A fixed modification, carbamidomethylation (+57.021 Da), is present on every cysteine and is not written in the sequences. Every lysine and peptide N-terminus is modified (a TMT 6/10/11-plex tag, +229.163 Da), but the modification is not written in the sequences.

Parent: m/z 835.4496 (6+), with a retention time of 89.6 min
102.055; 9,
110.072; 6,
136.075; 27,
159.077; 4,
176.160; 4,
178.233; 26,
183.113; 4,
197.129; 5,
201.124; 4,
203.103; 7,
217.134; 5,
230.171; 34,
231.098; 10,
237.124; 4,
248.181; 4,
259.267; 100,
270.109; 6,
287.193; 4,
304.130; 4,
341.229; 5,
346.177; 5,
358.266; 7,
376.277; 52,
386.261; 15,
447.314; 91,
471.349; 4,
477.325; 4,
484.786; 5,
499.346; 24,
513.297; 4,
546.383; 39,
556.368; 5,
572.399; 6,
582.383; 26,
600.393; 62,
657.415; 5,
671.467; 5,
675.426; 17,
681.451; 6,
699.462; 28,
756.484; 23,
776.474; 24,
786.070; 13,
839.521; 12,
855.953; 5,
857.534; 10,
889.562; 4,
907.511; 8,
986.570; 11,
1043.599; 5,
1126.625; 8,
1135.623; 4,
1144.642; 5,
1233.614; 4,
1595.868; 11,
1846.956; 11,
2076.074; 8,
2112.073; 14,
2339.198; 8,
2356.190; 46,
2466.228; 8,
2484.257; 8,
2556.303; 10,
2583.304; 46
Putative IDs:
* GVLTVGTEGTYEPFTYHDKDTDKLTGYDVEVITEVAK, 0.90
PTMs: only the fixed ones
Matched intensity: 62%
Bond coverage: 16 of 36
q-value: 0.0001
Protein: L-cystine-binding protein TcyA (tcyA, P42199)
Residues: 45-81
Observed mass: 5006.654 Da
Fragment matches: y1 +K 376.277, y2 +A 447.314, y3 +V 546.383, y4 +E 675.426, y5 +T 776.474, y6 +I 889.562, y30(2+) 2076.074, b1 +G 287.193, b2 +V 386.261, b3 +L 499.346, b4 +T 600.393, b5 +V 699.462, b6 +G 756.484, b7 +T 857.534, b8 +E 986.570, b9 +G 1043.599, b10 +T 1144.642, y4-H2O 657.415, b4-H2O 582.383, b5-H2O 681.451, b7-H2O 839.521, b10-H2O 1126.625, a2 358.266, a3 471.349, a4 572.399, a5 671.467, int. GT 159.077, int. TV-H2O 183.113, int. TV 201.124, int. TE-CO 203.103, int. TE 231.098, int. PFT 346.177, Imm-E 102.055, Imm-H 110.072, Imm-Y 136.075, whole tag 230.171

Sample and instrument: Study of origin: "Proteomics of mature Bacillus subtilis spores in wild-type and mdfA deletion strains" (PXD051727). Material from Bacillus subtilis PY79 was analysed. Conditions of this sample: strain: PY79; material: mature spores; extract: high pH reversed-phase peptide fraction; fraction: 4. Digestion protease: trypsin. Recorded on Orbitrap Fusion.